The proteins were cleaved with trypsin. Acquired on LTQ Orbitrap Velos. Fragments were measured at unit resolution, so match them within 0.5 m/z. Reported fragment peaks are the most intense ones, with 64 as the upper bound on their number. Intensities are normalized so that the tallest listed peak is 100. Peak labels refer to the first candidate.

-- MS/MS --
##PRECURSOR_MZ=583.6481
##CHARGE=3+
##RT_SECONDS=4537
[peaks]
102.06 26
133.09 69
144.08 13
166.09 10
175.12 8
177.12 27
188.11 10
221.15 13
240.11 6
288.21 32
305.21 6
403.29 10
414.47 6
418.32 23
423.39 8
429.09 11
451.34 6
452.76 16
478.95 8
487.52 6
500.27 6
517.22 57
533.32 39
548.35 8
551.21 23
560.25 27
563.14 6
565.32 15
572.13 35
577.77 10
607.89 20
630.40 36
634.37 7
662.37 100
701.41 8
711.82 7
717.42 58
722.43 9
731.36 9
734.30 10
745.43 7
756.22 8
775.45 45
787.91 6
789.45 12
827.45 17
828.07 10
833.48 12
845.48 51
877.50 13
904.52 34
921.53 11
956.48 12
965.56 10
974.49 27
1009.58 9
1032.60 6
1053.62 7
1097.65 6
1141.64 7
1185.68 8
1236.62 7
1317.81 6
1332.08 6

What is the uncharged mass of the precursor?
The value is 1747.922 Da, the product of (m/z − 1.00728) and 3.

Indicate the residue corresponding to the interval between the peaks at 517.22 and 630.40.
The residue mass of leucine or isoleucine (L/I) is 113.08, which matches the gap of 113.18.

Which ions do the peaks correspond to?
175.12,y1
288.21,y2
403.29,y3
517.22,y4
630.40,y5
717.42,y6
845.48,y7
423.39,y7^2
974.49,y8
418.32,b1
533.32,b2
662.37,b3
775.45,b4
904.52,b5
452.76,b5^2
1032.60,b6
560.25,b7^2
731.36,b10^2
787.91,b11^2
500.27,y4-NH3
827.45,y7-H2O
414.47,y7-H2O^2
956.48,y8-H2O
478.95,y8-H2O^2
551.21,b7-H2O^2
607.89,b8-H2O^2
722.43,b10-H2O^2
634.37,a3
577.77,precursor-H2O^3

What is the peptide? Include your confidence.
  [+304.2054]-IDELEQSINDLR: near certain

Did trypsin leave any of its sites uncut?
Zero.